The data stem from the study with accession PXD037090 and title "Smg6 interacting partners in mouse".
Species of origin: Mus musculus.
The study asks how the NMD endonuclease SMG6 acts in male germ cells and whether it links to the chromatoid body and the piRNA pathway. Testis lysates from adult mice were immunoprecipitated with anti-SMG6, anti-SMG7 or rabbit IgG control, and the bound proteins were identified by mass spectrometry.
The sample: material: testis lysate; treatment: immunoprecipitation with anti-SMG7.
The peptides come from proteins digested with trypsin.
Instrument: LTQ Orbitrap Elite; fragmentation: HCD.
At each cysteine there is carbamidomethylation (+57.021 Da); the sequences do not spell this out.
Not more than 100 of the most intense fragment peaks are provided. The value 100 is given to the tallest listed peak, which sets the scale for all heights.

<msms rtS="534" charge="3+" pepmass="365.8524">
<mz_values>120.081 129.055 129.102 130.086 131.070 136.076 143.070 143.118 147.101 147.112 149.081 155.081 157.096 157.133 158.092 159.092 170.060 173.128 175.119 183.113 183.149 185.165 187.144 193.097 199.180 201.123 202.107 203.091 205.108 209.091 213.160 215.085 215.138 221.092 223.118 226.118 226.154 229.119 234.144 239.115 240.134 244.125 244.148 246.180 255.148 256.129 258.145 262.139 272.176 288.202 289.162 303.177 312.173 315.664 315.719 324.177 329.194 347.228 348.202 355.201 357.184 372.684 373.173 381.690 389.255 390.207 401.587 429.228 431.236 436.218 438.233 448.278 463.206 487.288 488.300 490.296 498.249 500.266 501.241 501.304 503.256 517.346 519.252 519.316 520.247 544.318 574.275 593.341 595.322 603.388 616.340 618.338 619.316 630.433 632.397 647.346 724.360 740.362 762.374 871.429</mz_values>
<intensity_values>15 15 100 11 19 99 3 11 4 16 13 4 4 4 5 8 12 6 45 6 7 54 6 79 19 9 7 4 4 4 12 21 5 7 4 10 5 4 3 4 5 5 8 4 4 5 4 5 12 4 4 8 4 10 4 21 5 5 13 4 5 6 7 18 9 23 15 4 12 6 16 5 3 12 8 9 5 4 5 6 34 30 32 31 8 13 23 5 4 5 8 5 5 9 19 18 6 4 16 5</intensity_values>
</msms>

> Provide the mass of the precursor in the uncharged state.
That works out to 1094.535 Da: (m/z − 1.00728) × 3.

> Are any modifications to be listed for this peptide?
No, nothing to report.

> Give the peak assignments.
immonium Y = 136.076 | y1-NH3 = 158.092 | y1 = 175.119 | a2 = 193.097 | b2 = 221.092 | y2 = 289.162 | y5-NH3 2+ = 315.664 | y5 2+ = 324.177 | y6-H2O 2+ = 372.684 | y6-NH3 2+ = 373.173 | y6 2+ = 381.690 | y3 = 390.207 | y7-H2O 2+ = 429.228 | y7 2+ = 438.233 | y4-H2O = 501.241 | y4 = 519.252 | y5 = 647.346 | y6 = 762.374

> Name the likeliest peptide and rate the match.
GYLDKETNR
Probability: 0.99